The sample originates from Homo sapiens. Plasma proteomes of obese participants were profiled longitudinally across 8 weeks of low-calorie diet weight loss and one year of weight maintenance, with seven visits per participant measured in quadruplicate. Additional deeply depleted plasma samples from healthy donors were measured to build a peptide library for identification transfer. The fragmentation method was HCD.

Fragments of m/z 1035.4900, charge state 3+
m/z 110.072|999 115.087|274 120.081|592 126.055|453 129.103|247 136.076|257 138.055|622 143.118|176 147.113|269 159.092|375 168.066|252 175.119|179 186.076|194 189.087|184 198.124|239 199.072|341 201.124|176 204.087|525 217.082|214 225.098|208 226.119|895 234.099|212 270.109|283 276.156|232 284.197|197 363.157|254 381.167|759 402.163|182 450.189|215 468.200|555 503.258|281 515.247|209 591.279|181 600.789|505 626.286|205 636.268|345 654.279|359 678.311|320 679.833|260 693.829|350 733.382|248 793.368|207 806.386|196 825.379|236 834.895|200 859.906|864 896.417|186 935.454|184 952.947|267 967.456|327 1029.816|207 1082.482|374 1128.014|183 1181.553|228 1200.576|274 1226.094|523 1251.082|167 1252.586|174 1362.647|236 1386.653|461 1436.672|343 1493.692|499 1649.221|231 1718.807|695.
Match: GWHSWPIAHQWPQGPSAVDAAFSWEEK
Confidence: very strong
Not ruled out: none close
Modifications: none; Calculated monoisotopic mass: 3103.4365 Da; Mass error: +3.7 ppm; Bonds covered: 18 of 26; Source protein: Hemopexin (HPX, P02790); Taxon: Homo sapiens; Measured neutral mass: 3103.448 Da; Stretches of unproven order: G1-H3, P6-A8, H9-Q10, P12-Q13, P15-S16, W24-E25
Ions assigned: immonium H at 110.072, immonium F at 120.081, y1-H2O+ at 129.103, y1+ at 147.113, immonium W at 159.092, int(PQ-CO) at 198.124, int(HS) at 225.098, int(PQ) at 226.119, y2+ at 276.156, b3-H2O+ at 363.157, b3+ at 381.167, b4-H2O+ at 450.189, b4+ at 468.200, y4+ at 591.279, b10++ at 600.789, a5+ at 626.286, b5-H2O+ at 636.268, b5+ at 654.279, y5+ at 678.311, b11++ at 693.829, int(PIAHQW) at 733.382, b13++ at 806.386, y6+ at 825.379, b14++ at 834.895, y16++ at 859.906, y7+ at 896.417, b8+ at 935.454, y17++ at 952.947, y8+ at 967.456, p-NH3+++ at 1029.816, y9+ at 1082.482, y10+ at 1181.553, b10+ at 1200.576, y22++ at 1226.094, y11+ at 1252.586, y24++ at 1362.647, b11+ at 1386.653, y13+ at 1436.672, y14+ at 1493.692, y16+ at 1718.807